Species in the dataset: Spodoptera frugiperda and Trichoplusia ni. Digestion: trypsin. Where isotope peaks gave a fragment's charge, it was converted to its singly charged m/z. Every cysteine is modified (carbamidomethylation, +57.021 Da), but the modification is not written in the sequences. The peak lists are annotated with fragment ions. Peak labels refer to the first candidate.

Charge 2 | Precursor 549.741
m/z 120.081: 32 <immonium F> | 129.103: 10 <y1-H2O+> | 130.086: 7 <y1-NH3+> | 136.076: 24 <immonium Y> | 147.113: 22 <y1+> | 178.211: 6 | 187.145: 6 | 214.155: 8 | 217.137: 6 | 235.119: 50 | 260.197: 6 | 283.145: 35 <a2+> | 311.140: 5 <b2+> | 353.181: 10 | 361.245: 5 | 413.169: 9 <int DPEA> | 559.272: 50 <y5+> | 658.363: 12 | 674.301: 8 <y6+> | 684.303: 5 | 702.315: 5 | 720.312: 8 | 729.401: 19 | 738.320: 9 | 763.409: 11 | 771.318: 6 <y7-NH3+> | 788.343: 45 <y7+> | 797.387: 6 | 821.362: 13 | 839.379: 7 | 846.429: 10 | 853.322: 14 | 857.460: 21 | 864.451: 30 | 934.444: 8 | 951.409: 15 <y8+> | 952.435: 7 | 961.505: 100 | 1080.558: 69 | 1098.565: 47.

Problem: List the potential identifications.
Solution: FYNDPEADK
Match confidence: 0.99